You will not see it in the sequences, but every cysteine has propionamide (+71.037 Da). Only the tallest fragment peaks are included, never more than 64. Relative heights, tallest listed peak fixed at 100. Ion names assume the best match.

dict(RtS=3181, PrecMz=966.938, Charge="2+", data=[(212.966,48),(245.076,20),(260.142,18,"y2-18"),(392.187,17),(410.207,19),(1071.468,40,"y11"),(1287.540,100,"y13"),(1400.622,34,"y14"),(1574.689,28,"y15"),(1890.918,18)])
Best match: ASSICISETGAGSDSFAMK (0.60); something unlisted (0.40)
Observed mass: 1931.861 Da

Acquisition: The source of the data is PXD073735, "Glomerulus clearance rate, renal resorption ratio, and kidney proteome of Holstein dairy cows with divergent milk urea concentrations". The sample material stems from Bos taurus. The sample: strain: German Holstein; material: kidney cortex and medulla; medium: total mixed ration, 15% crude protein. The proteins underwent trypsin digestion. MS instrument: Q Exactive HF.